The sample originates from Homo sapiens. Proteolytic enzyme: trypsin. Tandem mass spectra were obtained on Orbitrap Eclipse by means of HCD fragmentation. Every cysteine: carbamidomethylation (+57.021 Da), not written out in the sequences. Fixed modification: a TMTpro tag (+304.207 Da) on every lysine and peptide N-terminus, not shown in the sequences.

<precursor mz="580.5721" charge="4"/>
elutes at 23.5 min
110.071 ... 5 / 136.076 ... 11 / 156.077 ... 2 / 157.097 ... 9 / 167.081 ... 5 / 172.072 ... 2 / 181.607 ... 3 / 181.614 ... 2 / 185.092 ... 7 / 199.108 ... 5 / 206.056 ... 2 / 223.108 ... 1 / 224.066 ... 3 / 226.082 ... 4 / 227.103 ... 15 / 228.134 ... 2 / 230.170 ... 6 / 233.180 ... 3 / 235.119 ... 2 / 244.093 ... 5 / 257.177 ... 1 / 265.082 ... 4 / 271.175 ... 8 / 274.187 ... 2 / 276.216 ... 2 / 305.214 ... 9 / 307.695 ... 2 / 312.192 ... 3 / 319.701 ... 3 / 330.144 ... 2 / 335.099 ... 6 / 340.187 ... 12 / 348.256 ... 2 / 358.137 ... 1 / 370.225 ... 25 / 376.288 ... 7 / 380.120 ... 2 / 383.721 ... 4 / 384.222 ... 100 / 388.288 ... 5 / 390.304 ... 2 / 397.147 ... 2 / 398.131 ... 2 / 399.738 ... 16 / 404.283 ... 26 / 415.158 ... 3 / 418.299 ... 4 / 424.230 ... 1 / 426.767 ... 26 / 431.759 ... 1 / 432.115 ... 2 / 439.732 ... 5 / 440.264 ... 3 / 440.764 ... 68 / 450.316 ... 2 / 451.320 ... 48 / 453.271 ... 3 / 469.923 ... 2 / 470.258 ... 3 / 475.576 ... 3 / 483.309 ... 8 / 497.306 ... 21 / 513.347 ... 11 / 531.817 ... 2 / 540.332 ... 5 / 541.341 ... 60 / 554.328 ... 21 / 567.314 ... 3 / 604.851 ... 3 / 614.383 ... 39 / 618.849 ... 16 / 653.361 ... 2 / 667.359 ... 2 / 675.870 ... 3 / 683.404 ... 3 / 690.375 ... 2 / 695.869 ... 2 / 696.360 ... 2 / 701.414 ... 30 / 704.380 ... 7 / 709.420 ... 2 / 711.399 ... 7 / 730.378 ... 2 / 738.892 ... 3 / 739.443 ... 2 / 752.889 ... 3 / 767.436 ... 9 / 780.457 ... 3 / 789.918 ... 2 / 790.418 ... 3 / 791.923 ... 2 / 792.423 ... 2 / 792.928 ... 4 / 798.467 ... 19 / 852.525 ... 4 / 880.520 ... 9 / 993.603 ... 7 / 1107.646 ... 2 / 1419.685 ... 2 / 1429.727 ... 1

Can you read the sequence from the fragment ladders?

A precursor at m/z 580.5721 with charge 4+ means a neutral mass of 2318.259 Da.

Starting from water plus a proton (19.018), the y series reads from the C-terminus:
y1 451.320: +432.302 = K(+304.21)
y2 614.383: +163.063 = Y
y3 701.414: +87.031 = S
y4 798.467: +97.053 = P
Final y -> MH+: 1520.80 = a gap (residues unknown)

The b ions, taken from the N-terminus, build up from a proton (1.007):
b1 404.283: +403.276 = V with the terminal +304.21
b2 541.341: +137.058 = H
b4 767.436: +226.095 = perhaps E + P (order unknown)
b5 880.520: +113.084 = L/I
b6 993.603: +113.083 = L/I
b7 1107.646: +114.043 = N

b 1107.646 plus y 798.467 differs from the neutral mass plus two protons by 414.16 = a gap (residues unknown)

Sequence with mass gaps: VH[gap 226.095]LLN[gap 414.16]PSYK. Each L may be isoleucine.

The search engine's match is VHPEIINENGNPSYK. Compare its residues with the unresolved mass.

226.095: PE, 226.095 by calculation
414.16: ENGN, 414.150 by calculation
The peptide's calculated mass is 2318.252 Da.

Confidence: 99%
What each peak is:
384.22,b4^2
440.76,b5^2
541.34,b2
451.32,y1
614.38,y2
701.41,y3
404.28,b1
554.33,b7^2
497.31,b6^2
798.47,y4
399.74,y4^2
618.85,b8^2
227.10,PE internal
340.19,PEI internal
513.35,a2
136.08,immonium Y
880.52,b5
767.44,b4
157.10,PS-CO internal
305.21,intact tag
271.18,b2^2
185.09,PS internal
376.29,a1
993.60,b6
704.38,b10^2
199.11,PE-CO internal
244.09,NE internal
167.08,PS-H2O internal
110.07,immonium H
852.53,a5
226.08,NE-H2O internal
675.87,b9^2
319.70,b3^2
752.89,b11-NH3^2
683.40,y3-H2O
453.27,PEII internal
470.26,EIIN internal
415.16,NENG internal
567.31,PEIIN internal
780.46,y4-H2O
695.87,b10-NH3^2
1107.65,b7
228.13,IN internal
696.36,PEIINE internal
172.07,NG internal
739.44,a4
667.36,b9-NH3^2
307.70,y2^2
235.12,HP internal
431.76,b5-H2O^2
358.14,NEN internal